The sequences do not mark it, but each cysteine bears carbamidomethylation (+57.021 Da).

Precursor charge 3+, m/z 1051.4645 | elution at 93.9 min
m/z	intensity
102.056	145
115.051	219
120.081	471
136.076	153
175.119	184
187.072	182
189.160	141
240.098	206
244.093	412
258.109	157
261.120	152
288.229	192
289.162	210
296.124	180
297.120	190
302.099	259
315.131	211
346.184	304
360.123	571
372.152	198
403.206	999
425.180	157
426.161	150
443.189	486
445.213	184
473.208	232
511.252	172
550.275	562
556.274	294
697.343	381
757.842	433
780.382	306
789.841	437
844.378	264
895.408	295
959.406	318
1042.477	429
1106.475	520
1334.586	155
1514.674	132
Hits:
1. GGEQAIK[GG]EGGAGGGFGSPM[Oxidation]DIFDM[Oxidation]FFGGGGR, probability 0.99
Modified residues: a diglycine remnant of ubiquitin on K7, oxidation on M19 and oxidation on M24
Formula: C135H198N38O46S2
Theoretical neutral mass: 3151.3764 Da
Precursor error: -1.5 ppm
Matched intensity: 88%
From protein: DnaJ homolog subfamily A member 1 (DNAJA1, P31689)
Position in protein: 67-97
Measured neutral mass: 3151.372 Da
Residues the ladder does not order: K7-S17, P18-M19, D20-I21
Fragment annotation:
y5: 403.206
int PM[Oxidation]D: 360.123
y6: 550.275
y10: 1106.475
b5: 443.189
immonium F: 120.081
y14^2: 789.841
y14-64^2: 757.842
y10-64: 1042.477
b3: 244.093
y7: 697.343
y9: 959.406
y8-64: 780.382
y4: 346.184
y9-64: 895.408
b6: 556.274
y8: 844.378
int PM[Oxidation]DI: 473.208
b2: 115.051
int GEQ: 315.131
y3: 289.162
int EQ-18: 240.098
b4: 372.152
int GEQ-18: 297.120
y1: 175.119
int GE: 187.072
int EQ: 258.109
b5-18: 425.180
y12: 1334.586
b5-17: 426.161
immonium E: 102.056
y14-64: 1514.674

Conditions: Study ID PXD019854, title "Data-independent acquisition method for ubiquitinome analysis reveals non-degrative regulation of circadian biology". Source species: Homo sapiens. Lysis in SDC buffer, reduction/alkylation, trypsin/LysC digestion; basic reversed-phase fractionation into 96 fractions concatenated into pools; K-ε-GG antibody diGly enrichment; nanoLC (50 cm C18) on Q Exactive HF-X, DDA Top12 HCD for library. Conditions of this sample: strain: U2OS; material: cells; treatment: MG132 (proteasome inhibitor); dose: 10 µM; time: 4 h; medium: DMEM with 10% fetal bovine serum; extract: diGly (K-ε-GG) antibody enrichment; fraction: pool P1. For digestion, trypsin was used. Fragmentation | HCD.